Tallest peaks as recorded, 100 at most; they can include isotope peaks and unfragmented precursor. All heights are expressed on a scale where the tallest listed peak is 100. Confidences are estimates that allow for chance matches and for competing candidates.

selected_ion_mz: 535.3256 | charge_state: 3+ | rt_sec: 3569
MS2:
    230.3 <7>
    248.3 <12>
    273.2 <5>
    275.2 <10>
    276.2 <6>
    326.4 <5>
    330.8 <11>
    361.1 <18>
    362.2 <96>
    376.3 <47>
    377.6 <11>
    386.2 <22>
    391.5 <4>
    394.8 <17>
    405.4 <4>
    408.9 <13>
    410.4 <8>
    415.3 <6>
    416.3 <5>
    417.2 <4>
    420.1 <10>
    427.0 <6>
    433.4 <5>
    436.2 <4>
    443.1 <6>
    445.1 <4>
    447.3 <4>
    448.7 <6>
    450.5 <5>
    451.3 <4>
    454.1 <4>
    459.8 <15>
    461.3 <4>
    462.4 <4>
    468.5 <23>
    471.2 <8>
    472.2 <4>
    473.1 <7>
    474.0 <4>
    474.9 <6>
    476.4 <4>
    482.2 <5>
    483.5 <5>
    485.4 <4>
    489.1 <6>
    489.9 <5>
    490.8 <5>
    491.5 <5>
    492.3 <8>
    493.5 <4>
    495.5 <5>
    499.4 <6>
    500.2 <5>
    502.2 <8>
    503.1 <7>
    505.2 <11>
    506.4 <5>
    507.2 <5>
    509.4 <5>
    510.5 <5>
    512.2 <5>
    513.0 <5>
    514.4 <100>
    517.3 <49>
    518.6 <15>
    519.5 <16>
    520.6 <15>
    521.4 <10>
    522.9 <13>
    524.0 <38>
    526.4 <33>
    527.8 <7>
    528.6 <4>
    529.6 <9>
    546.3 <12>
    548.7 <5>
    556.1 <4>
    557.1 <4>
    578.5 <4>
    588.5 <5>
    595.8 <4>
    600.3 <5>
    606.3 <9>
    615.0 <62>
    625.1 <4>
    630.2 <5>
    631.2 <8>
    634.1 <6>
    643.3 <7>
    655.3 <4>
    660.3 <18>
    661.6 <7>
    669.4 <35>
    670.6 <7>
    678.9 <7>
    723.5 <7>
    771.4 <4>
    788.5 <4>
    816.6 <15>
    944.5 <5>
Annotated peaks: 615.0 b8 2+, 376.3 y1, 669.4 b4, 468.5 y5 2+, 660.3 y3, 394.8 y4 2+, 816.6 b5, 408.9 b5 2+, 546.3 y2, 330.8 y3 2+, 944.5 b6, 788.5 y4
Suggested sequence: [+229.1629]-QPTIFQNK[+42.0106]K[+229.1629]
Estimated confidence: high, 90%
Modifications: a TMT 6/10/11-plex tag on the N-terminus, acetylation on K8 and a TMT 6/10/11-plex tag on K9 | Elemental formula: C68[13C]8H124N16[15N]2O19 | Monoisotopic mass: 1602.9499 Da | Precursor mass error: +3.1 ppm | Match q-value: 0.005 | Species: Homo sapiens | Observed mass: 1602.955 Da | Order not fixed by the main ion series: Q1-I4

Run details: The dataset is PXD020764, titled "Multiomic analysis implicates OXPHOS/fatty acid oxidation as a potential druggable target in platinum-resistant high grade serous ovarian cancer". Source organism: Homo sapiens. Experimental condition: material: cells; health: high grade serous ovarian cancer; extract: acetyl-lysine peptide enrichment (acetylome); multiplexed conditions: cell line pairs (platinum-sensitive and resistant), carboplatin 8 h, 24 h or vehicle, plus bridge channel. Proteolytic enzyme: trypsin. The measurements used Orbitrap Fusion as the mass spectrometer and CID for fragmentation. Fragments were measured at unit resolution, so match them within 0.5 m/z.